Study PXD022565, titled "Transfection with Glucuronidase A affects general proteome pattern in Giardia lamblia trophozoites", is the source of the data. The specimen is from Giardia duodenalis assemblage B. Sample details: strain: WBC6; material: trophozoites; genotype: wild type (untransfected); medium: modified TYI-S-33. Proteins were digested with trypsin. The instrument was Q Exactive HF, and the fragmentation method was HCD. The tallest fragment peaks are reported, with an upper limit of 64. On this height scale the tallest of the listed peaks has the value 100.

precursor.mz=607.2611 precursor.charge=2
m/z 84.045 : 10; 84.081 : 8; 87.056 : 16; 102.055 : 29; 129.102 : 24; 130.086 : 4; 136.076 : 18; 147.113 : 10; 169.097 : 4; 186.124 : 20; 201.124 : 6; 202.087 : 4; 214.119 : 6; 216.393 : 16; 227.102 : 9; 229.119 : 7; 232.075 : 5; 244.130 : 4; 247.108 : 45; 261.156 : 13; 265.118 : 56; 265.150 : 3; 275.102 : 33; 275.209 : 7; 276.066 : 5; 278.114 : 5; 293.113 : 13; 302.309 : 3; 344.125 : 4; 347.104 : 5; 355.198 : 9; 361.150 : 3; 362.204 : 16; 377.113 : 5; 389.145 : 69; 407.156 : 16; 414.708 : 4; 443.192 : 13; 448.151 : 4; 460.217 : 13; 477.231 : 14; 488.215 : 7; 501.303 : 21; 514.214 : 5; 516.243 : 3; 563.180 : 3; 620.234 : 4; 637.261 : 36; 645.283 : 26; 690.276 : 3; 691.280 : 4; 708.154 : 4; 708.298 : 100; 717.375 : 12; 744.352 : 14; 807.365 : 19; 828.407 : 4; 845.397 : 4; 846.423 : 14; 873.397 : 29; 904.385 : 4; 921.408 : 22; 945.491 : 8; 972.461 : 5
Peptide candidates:
#1 EYNVAC[+57.0215]DTNK (99%)
Modifications: carbamidomethylation on C6
Elemental formula: C49H76N14O20S
Matched intensity: 66%
Backbone bonds with an ion: 8 of 9
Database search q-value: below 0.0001
Source protein: Protein disulfide reductase/ TlpA-like family protein/ FixW (QR46_1281, A0A132NXA2)
Residues: 77-86
Protein's organism: Giardia duodenalis
Precursor neutral mass: 1212.508 Da
Order not shown by the fragments: E1-Y2
Assigned peaks:
mz,ion
84.05,Imm-E-H2O
84.08,Imm-K-NH3
87.06,Imm-N
102.06,a1
129.10,y1-H2O
130.09,y1-NH3
136.08,Imm-Y
147.11,y1
186.12,internal NV-CO
214.12,internal NV
232.08,internal AC[+57.0215]
244.13,y2-NH3
261.16,y2
265.12,a2
275.10,b2-H2O
276.07,internal C[+57.0215]D
278.11,internal YN
293.11,b2
347.10,internal AC[+57.0215]D
362.20,y3
377.11,internal C[+57.0215]DT
389.15,b3-H2O
407.16,b3
448.15,internal AC[+57.0215]DT
477.23,y4
488.22,b4-H2O
620.23,y5-NH3
637.26,y5
708.30,y6
807.37,y7
904.39,y8-NH3
921.41,y8
Looks chimeric with: TREEEVEVESEPEKK (3+, m/z 606.63): y2 275.21, y4 501.30, b4 516.24, b5 645.28, y6 717.38, b6 744.35, y7 846.42, b7 873.40, y8 945.49, b8 972.46